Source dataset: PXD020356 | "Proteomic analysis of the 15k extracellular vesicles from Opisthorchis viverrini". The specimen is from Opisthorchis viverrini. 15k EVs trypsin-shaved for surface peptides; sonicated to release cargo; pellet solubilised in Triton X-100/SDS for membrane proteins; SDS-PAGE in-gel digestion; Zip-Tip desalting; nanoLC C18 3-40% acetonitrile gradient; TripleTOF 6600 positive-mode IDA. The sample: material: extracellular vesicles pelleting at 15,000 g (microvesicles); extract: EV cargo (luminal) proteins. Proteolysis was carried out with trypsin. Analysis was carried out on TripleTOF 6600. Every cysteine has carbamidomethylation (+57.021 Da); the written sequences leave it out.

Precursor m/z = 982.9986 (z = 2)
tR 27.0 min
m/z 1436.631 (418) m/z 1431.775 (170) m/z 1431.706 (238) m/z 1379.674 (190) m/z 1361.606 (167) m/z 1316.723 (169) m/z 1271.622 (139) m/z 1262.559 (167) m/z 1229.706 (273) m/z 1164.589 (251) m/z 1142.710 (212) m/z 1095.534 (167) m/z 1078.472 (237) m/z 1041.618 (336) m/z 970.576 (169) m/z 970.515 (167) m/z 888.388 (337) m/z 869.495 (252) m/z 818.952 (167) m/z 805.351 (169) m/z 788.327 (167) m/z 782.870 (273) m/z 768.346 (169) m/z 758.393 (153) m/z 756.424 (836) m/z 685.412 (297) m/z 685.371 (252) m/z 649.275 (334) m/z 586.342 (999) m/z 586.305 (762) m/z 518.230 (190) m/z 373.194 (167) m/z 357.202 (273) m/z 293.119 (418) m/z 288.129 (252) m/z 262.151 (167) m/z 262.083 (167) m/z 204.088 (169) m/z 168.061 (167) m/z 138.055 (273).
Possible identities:
1. YELQDSSTATIAVPNISR - 99%
Mods: none; Theoretical neutral mass: 1963.9851 Da; Intensity explained: 44%; Bond coverage: 10 of 17; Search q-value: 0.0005; Residues the ladder does not order: Y1-E2, L3-Q4, S7-T8, T10-I11, P14-I16, S17-R18
Fragment ions: 262.151 = y2; 293.119 = b2; 586.342 = y5; 649.275 = b5; 685.412 = y6; 756.424 = y7; 805.351 = b7-H2O; 970.576 = y9; 1041.618 = y10; 1078.472 = b10-H2O; 1229.706 = y12; 1316.723 = y13; 1379.674 = b13; 1431.775 = y14